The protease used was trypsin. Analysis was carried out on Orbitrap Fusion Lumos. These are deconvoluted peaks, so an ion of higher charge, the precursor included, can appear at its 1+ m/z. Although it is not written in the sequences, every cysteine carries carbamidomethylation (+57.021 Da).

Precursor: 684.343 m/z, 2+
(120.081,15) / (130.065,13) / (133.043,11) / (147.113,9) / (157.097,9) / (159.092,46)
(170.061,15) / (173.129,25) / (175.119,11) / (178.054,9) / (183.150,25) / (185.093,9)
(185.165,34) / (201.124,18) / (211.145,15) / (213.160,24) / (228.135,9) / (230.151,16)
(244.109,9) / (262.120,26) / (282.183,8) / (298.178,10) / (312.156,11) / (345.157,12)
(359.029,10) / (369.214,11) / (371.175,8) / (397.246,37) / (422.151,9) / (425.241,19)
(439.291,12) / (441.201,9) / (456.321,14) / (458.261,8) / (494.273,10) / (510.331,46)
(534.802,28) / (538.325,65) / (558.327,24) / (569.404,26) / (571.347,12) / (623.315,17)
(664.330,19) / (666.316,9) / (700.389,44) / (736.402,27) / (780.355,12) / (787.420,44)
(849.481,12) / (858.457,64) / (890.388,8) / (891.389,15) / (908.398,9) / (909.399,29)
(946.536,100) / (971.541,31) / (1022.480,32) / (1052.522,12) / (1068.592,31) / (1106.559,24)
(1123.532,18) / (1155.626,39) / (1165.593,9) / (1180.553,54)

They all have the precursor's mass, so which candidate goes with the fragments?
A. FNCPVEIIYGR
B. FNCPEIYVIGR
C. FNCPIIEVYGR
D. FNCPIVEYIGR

Answer: C

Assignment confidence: 0.99
Annotated peaks:
| m/z | ion |
|---|---|
| 175.119 | y1 |
| 494.273 | y4 |
| 623.315 | y5 |
| 312.156 | y5(2+) |
| 736.402 | y6 |
| 849.481 | y7 |
| 425.241 | y7(2+) |
| 946.536 | y8 |
| 1106.559 | y9 |
| 262.120 | b2 |
| 422.151 | b3 |
| 244.109 | b2-H2O |
| 371.175 | internal CPI |
| 120.081 | imm(F) |
| 133.043 | imm(C(cam)) |